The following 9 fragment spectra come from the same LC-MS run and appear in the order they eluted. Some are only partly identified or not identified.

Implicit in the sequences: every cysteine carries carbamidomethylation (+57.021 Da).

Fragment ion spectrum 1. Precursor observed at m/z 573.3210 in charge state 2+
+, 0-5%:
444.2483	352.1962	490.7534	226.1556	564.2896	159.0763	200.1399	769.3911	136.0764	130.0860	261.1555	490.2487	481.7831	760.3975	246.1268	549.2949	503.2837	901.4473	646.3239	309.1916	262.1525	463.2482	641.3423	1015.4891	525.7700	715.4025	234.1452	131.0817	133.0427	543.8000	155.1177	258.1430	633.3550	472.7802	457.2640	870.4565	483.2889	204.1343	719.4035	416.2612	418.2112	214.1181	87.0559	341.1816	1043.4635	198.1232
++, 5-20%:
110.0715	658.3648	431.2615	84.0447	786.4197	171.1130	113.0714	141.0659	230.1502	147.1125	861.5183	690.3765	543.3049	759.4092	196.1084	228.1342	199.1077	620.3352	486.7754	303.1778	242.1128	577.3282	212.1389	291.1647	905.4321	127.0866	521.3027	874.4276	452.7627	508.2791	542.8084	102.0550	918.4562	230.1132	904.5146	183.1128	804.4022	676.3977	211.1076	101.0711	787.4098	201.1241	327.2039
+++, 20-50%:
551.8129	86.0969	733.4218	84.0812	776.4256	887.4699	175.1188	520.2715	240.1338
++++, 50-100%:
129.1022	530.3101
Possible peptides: {"KFHDLLTSGK": 0.55}
Peaks accounted for:
147.1125: y1
204.1343: y2
291.1647: y3
733.4218: y7
870.4565: y8
641.3423: b5
129.1022: y1-H2O
130.0860: y1-NH3
715.4025: y7-H2O
463.2482: b8-NH3^2+
84.0812: K-NH3 immonium
86.0969: L/I immonium
110.0715: H immonium

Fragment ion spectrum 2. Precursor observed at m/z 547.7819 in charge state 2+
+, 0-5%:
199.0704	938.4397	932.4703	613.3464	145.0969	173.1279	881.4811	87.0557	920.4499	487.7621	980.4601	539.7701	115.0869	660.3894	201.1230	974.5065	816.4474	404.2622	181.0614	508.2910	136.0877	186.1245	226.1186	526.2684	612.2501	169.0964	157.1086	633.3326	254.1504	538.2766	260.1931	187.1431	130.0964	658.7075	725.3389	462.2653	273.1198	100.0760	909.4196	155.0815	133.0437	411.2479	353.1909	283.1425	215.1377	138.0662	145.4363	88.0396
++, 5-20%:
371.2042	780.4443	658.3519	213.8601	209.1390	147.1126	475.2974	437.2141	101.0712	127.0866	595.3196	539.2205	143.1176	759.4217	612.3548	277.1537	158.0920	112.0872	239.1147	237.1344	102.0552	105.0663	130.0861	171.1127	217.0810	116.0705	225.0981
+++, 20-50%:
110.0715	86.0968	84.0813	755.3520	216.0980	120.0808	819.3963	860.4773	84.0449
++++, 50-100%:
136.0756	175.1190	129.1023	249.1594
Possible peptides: no confident match

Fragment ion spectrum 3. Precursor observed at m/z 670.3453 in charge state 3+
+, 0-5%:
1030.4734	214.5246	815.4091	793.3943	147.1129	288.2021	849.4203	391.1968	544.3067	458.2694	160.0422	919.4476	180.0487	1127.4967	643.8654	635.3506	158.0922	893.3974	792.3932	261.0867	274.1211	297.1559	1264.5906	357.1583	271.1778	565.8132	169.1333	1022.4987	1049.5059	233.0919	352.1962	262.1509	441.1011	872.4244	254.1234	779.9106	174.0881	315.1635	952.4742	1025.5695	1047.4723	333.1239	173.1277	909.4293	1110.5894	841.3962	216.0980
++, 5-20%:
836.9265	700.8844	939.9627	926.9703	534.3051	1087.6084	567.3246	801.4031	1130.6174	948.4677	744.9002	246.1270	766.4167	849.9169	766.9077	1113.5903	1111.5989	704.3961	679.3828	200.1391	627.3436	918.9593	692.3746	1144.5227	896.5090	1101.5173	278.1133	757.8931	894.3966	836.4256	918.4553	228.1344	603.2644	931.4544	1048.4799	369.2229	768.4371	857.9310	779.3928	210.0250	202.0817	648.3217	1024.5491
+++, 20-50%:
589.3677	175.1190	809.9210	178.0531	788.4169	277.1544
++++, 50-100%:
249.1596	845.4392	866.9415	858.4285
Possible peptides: none found

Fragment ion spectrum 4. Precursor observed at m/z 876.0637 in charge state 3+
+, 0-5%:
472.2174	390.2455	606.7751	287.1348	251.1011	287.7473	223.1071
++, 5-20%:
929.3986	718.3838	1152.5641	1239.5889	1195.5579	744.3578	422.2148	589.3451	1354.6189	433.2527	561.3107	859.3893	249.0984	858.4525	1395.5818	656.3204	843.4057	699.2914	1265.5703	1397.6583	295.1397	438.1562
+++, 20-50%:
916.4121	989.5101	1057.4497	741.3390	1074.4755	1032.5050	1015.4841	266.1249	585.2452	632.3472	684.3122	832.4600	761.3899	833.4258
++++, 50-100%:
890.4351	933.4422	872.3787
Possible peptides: no reliable match

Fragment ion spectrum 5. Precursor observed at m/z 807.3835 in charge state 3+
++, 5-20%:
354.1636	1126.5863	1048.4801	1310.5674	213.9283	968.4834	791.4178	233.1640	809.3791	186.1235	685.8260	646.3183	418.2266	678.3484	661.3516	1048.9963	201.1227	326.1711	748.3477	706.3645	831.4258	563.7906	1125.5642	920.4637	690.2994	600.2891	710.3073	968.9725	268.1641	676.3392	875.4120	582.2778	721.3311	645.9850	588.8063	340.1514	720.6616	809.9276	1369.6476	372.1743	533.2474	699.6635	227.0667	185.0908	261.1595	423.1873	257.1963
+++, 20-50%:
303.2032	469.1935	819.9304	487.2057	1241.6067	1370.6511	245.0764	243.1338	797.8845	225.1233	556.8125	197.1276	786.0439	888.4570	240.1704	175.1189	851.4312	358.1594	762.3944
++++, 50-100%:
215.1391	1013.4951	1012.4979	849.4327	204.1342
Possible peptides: not identified
Some peaks fit a peptide that may have been co-isolated: ELEDLYSTKDDVGK/2 at m/z 806.39, with y2 204.1342, b2 243.1338, y3 303.2032, b3 372.1743, y4 418.2266, b4 487.2057, b5 600.2891, y6 661.3516, y7 762.3944, y8 849.4327, y9 1012.4979, y12 1369.6476

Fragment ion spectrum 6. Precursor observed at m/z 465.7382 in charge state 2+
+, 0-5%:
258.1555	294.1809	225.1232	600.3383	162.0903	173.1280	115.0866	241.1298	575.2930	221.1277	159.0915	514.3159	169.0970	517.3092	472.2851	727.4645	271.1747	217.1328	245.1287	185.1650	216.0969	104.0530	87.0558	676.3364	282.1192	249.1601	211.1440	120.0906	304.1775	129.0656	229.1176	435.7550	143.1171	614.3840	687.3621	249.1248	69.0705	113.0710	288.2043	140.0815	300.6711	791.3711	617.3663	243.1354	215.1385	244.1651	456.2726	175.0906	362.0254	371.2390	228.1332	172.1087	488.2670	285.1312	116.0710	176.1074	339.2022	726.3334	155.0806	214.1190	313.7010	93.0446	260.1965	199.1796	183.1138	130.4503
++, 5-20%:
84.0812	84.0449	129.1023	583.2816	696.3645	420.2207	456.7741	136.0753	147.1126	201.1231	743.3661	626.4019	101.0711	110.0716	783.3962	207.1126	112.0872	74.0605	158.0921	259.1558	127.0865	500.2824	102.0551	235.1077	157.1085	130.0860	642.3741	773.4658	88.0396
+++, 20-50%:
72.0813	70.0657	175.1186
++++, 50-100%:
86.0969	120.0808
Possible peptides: {"FSLYSSAR": 0.75}
Peaks accounted for:
175.1186: y1
420.2207: y4
583.2816: y5
696.3645: y6
783.3962: y7
235.1077: b2
157.1085: y1-H2O
158.0921: y1-NH3
207.1126: a2
86.0969: L/I immonium
112.0872: R-NH3 immonium
120.0808: F immonium
136.0753: Y immonium

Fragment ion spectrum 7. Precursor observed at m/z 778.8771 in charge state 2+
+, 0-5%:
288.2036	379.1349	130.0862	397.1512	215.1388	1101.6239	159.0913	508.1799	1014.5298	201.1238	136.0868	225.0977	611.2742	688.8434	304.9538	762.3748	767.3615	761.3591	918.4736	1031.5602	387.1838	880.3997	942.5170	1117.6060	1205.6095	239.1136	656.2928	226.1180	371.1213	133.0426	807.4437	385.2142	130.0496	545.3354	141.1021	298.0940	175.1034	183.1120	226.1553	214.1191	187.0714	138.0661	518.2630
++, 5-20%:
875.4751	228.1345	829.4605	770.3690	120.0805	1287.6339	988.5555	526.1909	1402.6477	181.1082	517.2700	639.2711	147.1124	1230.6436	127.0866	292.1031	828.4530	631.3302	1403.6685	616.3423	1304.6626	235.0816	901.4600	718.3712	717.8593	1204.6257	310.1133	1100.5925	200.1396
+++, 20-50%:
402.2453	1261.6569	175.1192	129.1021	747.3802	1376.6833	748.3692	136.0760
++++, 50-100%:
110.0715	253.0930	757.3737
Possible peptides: not identified

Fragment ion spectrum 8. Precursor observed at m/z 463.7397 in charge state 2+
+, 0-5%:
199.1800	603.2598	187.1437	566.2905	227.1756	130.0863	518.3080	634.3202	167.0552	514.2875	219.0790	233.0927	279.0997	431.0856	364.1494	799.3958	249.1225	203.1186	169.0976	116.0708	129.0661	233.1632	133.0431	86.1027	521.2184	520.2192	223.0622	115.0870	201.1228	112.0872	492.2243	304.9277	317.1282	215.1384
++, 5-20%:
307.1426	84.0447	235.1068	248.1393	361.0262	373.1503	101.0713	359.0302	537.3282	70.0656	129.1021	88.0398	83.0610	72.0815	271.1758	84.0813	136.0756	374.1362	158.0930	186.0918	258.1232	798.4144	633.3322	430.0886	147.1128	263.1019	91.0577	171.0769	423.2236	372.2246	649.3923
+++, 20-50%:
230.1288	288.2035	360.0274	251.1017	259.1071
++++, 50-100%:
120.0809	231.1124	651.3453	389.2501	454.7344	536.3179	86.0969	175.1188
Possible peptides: {"QFDFTLR": 0.99}
Peaks accounted for:
175.1188: y1
288.2035: y2
389.2501: y3
536.3179: y4
651.3453: y5
798.4144: y6
158.0930: y1-NH3
271.1758: y2-NH3
372.2246: y3-NH3
518.3080: y4-H2O
633.3322: y5-H2O
634.3202: y5-NH3
258.1232: b2-H2O
259.1071: b2-NH3
373.1503: b3-H2O
374.1362: b3-NH3
520.2192: b4-H2O
101.0713: a1
248.1393: a2
454.7344: parent-H2O^2+
187.1437: internal TL-CO
215.1384: internal TL
231.1124: internal FT-H2O
235.1068: internal FD-CO
249.1225: internal FT
263.1019: internal FD
364.1494: internal DFT
84.0447: Q-NH3 immonium
86.0969: L/I immonium
88.0398: D immonium
112.0872: R-NH3 immonium
120.0809: F immonium

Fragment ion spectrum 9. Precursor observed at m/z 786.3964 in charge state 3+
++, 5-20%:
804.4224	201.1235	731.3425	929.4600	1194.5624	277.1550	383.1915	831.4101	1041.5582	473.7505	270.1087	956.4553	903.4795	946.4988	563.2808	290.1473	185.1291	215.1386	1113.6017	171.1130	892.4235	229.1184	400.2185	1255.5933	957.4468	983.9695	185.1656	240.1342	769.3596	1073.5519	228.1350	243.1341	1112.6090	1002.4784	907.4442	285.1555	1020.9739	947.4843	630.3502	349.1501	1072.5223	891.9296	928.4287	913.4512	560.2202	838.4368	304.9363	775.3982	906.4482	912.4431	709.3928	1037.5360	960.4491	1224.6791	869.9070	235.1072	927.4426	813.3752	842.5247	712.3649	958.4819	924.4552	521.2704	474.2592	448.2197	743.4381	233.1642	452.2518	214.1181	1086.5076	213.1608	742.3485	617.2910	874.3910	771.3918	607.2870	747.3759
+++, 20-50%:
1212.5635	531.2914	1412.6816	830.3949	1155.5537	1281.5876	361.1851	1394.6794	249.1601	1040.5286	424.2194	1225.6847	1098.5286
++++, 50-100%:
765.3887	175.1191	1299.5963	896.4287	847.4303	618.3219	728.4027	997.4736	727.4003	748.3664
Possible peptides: no reliable match

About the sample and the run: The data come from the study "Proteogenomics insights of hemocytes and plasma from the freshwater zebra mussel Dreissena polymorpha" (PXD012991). Sample source (organism): Dreissena polymorpha. The peptides come from proteins digested with trypsin. Mass spectrometer used: Q Exactive.